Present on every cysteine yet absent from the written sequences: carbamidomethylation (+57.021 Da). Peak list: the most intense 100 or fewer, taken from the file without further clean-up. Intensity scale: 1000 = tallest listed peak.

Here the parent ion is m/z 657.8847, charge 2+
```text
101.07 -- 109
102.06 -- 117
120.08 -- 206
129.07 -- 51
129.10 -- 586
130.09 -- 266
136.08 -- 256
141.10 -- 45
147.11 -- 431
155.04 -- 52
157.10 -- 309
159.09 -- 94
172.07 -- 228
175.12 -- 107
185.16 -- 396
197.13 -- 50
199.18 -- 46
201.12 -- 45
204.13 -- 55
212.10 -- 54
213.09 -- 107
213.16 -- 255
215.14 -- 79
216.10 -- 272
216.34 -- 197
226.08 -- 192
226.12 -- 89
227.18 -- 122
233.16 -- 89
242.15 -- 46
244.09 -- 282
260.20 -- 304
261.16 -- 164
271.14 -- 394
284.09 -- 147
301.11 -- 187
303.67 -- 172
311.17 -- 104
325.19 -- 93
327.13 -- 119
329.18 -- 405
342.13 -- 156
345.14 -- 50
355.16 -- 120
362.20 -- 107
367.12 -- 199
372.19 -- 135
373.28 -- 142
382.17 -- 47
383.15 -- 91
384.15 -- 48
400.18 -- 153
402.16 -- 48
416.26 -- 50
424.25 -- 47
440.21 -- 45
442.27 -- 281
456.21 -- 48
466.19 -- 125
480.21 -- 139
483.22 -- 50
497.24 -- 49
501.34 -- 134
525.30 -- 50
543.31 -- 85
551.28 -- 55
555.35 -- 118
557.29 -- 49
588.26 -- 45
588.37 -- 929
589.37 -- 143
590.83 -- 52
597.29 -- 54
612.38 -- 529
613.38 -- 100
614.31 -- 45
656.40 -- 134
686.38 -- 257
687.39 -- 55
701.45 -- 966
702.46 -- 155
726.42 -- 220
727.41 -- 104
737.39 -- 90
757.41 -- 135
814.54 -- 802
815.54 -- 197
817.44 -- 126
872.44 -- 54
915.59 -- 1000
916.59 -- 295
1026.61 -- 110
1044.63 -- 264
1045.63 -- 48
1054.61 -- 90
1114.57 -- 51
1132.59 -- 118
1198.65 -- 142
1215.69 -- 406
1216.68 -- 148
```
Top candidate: VGNETLLSQIIK
Probability: 99%
Other possibilities: none close
Modifications: none
Chemical formula: C58H103N15O19
Calculated monoisotopic mass: 1313.7555 Da
Mass error: -0.5 ppm
Share of listed intensity explained: 64%
Cleavages seen: 11 of 11
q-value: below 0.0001
Neutral mass: 1313.755 Da
Order not fixed by the main ion series: none
Fragment assignments: 147.11 y1; 260.20 y2; 373.28 y3; 501.34 y4; 588.37 y5; 701.45 y6; 814.54 y7; 915.59 y8; 1044.63 y9; 1215.69 y11; 157.10 b2; 271.14 b3; 400.18 b4; 614.31 b6; 130.09 y1-NH3; 1026.61 y9-H2O; 382.17 b4-H2O; 383.15 b4-NH3; 483.22 b5-H2O; 597.29 b6-NH3; 129.10 a2; 372.19 a4; 172.07 internal-GN; 197.13 internal-TL-H2O; 199.18 internal-LL-CO; 201.12 internal-LS; 215.14 internal-TL; 216.10 internal-SQ; 226.08 internal-NE-H2O; 227.18 internal-LL; 242.15 internal-QI; 244.09 internal-NE; 301.11 internal-GNE; 311.17 internal-LSQ-H2O; 327.13 internal-NET-H2O; 329.18 internal-LSQ; 345.14 internal-NET; 402.16 internal-GNET; 442.27 internal-LLSQ; 101.07 Q immonium; 102.06 E immonium; 589.37 y5 isotope; 702.46 y6 isotope; 815.54 y7 isotope; 916.59 y8 isotope; 1216.68 y11 isotope
Probably mixed in: IFIKGEEISDLNPVQLR, charge 3, m/z 657.70; its peaks: 175.12 y1; 261.16 b2; 416.26 y3; 612.38 y5; 726.42 y6; 817.44 b7; 1132.59 b10

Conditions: Origin (species): Streptococcus mutans serotype C. Streptococcus mutans wild type and deletion mutants of sortase A and the 4'-phosphopantetheinyl transferase Sfp were compared. These runs are the proteomes of cytoplasmic membrane preparations from each strain. The design tests how the gene deletions change the membrane proteome. Sample conditions: material: cytoplasmic membrane; medium: Terleckyj defined medium; genotype: wild type. The digestion used trypsin. Which instrument? Q Exactive HF.